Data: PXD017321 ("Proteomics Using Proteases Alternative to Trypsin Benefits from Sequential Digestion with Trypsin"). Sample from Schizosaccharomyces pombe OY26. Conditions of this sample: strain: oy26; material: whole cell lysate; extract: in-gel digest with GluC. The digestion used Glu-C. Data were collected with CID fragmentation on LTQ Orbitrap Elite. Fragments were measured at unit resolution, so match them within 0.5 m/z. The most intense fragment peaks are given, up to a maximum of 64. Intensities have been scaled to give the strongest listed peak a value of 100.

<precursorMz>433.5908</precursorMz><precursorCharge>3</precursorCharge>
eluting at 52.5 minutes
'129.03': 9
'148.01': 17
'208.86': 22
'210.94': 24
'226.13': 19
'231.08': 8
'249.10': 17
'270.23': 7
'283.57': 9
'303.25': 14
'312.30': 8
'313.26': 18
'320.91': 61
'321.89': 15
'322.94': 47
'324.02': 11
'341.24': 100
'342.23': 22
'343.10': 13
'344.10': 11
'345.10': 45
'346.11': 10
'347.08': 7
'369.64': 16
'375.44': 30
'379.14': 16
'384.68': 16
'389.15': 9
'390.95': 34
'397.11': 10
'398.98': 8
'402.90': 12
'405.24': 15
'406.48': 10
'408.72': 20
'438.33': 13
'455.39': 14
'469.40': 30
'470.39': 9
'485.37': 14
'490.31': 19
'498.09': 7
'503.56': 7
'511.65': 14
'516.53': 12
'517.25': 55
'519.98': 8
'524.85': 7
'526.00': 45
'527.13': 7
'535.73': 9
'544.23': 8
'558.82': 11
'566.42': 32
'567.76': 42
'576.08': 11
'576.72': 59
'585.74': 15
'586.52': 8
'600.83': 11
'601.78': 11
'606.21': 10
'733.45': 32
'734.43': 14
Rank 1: RLAPKGWKITE
Posterior probability: 99%
Modified residues: none; Chemical formula: C60H99N17O15; Theoretical neutral mass: 1297.7507 Da; Mass error: -0.1 ppm; Backbone bonds with an ion: 9 of 10; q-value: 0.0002; Source protein: Branched-chain-amino-acid aminotransferase, mitochondrial (eca39, O14370); Organism: Schizosaccharomyces pombe; Precursor neutral mass: 1297.751 Da; Order not fixed by the main ion series: R1-L2
Annotation: y1 148.01, y2-H2O 231.08, y2 249.10, b2 270.23, b6++ 312.30, a3 313.26, b3 341.24, b7++ 405.24, b4 438.33, b8++ 469.40, y4 490.31, b9++ 526.00, b5 566.42, b10++ 576.72, y6 733.45, y6 13C 734.43